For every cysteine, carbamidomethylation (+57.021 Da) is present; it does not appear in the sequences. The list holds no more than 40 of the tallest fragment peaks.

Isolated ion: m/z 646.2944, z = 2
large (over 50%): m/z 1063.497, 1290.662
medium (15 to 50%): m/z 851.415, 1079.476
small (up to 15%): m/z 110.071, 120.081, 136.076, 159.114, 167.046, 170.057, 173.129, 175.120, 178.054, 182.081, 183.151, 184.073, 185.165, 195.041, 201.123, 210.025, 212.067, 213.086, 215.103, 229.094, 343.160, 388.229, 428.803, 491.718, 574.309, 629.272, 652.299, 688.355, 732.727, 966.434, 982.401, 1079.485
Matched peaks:
175.120 → y1 +R
388.229 → y3 +NV
574.309 → y4 +W
688.355 → y5 +N
851.415 → y6 +Y
966.434 → y7 +D
1063.497 → y8 +P
229.094 → b2 +NN
212.067 → b2-NH3
213.086 → internal-PD
136.076 → immonium Y
Assignment: NNPDYNWNVR
Probability correct: 0.99
Other contenders: none found
Modified residues: none | Calculated mass: 1290.5741 Da | Matched intensity: 47% | From protein: Chromodomain-helicase-DNA-binding protein 2 (CHD2, O14647) | Protein positions: 1817-1826 | Observed mass: 1290.574 Da | Order not shown by the fragments: N8-V9

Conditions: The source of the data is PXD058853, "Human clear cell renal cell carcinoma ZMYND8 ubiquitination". The sample under study is from Homo sapiens. Sample details: strain: HEK293T; material: cell lysate immunoprecipitate; genotype: overexpression of tagged ZMYND8, ubiquitin and SPOP. Proteolysis was carried out with trypsin. Spectrometer: LTQ Orbitrap Elite. Fragments with a clear isotope pattern were recalculated as singly charged ions.